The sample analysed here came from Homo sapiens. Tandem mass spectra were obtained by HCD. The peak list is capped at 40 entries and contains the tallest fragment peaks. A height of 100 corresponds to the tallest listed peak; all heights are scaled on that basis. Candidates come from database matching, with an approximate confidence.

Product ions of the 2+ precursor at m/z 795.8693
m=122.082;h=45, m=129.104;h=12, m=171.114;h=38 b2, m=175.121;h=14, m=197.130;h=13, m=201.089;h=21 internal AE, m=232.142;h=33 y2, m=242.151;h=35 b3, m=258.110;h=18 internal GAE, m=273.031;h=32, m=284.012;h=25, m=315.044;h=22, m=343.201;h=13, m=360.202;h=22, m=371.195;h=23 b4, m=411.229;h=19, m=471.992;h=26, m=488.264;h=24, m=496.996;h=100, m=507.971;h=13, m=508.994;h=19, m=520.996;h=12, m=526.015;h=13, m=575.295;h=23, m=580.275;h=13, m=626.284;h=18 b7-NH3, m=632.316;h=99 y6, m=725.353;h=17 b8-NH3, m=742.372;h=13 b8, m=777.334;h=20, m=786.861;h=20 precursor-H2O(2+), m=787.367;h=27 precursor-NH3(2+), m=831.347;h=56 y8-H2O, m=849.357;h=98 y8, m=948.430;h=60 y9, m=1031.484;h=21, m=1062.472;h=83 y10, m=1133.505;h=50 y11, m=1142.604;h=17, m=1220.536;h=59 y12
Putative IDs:
1. LGAESANVC[Carbamidomethyl]GSQQGRG	strong, 90%
Chemical formula: C61H103N23O25S; Monoisotopic mass: 1589.7216 Da; Mass error: +1.5 ppm; Backbone bonds with an ion: 9 of 15; Order taken from the database: L1-G2, C9-G10, S11-G14, R15-G16